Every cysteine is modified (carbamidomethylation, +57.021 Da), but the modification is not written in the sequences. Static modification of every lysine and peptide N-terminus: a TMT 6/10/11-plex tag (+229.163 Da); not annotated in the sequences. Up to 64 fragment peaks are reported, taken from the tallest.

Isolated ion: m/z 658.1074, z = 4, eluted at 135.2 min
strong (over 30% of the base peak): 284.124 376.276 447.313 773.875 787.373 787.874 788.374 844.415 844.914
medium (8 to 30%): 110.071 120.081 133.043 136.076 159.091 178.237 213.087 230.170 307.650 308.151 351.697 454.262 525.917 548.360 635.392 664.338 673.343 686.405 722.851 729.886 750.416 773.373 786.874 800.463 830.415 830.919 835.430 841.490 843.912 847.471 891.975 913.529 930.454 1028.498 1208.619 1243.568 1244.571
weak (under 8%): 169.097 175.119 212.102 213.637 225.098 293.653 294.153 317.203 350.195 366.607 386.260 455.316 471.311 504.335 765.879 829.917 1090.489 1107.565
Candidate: QLLTDFCTHLPNLPDSTAK
Posterior probability: 99%
Modified residues: only the fixed ones
Molecular formula: C111[13C]8H191N27[15N]2O35S
Calculated monoisotopic mass: 2628.3987 Da
Share of listed intensity explained: 30%
Bond coverage: 13 of 18
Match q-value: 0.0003
From protein: COP9 signalosome complex subunit 4 (COPS4, A0ABI7Y5P5)
Protein positions: 64-82
Organism: Felis catus
Measured neutral mass: 2628.400 Da
Annotation: imm(H) = 110.071, imm(F) = 120.081, imm(C(cam)) = 133.043, cleaved tag = 230.170, y1+ = 376.276, y2+ = 447.313, b2+ = 471.311, y3+ = 548.360, y4+ = 635.392, b9-H2O++ = 664.338, b9++ = 673.343, b10++ = 729.886, y5+ = 750.416, b5+ = 800.463, b12++ = 835.430, y6+ = 847.471, b13++ = 891.975, b7+ = 1107.565, b8+ = 1208.619

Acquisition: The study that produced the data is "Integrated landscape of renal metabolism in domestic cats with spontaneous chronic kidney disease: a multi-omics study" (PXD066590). Species: Felis catus. Experimental condition: material: kidney medulla. Digestion of the proteins employed trypsin. Note that the instrument was Orbitrap Fusion Lumos.